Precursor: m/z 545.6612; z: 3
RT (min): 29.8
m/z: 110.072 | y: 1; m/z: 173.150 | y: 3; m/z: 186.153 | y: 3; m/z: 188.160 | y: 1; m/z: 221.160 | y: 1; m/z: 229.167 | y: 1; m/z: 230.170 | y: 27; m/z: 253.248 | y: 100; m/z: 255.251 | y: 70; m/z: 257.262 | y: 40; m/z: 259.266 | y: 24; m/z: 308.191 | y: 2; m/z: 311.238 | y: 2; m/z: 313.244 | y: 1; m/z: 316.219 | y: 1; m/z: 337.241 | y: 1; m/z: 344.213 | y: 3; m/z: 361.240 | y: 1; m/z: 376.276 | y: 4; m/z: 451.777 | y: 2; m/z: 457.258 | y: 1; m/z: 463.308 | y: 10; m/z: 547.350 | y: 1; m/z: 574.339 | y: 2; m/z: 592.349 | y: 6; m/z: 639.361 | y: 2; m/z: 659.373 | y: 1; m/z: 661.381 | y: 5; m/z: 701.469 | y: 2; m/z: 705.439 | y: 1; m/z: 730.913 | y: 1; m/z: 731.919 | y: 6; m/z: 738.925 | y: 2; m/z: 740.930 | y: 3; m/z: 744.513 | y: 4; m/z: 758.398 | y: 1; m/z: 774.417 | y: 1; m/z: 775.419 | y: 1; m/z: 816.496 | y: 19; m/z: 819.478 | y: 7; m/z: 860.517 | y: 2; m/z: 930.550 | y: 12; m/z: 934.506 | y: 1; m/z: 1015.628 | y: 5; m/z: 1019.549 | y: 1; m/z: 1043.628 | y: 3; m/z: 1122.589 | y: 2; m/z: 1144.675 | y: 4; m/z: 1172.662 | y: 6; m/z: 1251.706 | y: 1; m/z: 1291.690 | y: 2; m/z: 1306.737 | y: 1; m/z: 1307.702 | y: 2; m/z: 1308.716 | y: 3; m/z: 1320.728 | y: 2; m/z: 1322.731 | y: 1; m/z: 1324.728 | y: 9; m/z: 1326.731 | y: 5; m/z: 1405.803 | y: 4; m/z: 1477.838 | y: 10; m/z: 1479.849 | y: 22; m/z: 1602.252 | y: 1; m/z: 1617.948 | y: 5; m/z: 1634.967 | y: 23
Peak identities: 376.276 (y1); 463.308 (y2); 592.349 (y3); 705.439 (y4); 819.478 (y5); 934.506 (y6); 344.213 (b1); 701.469 (b2); 816.496 (b3); 930.550 (b4); 1043.628 (b5); 1172.662 (b6); 574.339 (y3-H2O); 457.258 (b4-NH3++); 316.219 (a1); 1015.628 (a5); 1144.675 (a6); 1634.967 (parent); 230.170 (tag ion)
Peptide: (+229.16)-NK(+229.16)DNLESK(+229.16)
ID confidence: 99%
PTMs: a TMT 6/10/11-plex tag on the N-terminus, a TMT 6/10/11-plex tag on K2 and a TMT 6/10/11-plex tag on K8; Molecular formula: C62[13C]12H126N15[15N]3O22; Theoretical neutral mass: 1633.9608 Da; Bonds covered: 7 of 7; Precursor neutral mass: 1633.962 Da; Stretches of unproven order: none

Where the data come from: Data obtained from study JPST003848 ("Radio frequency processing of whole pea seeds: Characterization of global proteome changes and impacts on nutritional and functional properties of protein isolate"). Source organism: Lathyrus oleraceus subsp. oleraceus. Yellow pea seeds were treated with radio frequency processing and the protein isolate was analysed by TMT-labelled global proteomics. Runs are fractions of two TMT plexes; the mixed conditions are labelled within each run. The sample: material: seed protein isolate. Digested with trypsin. Instrument: Q Exactive.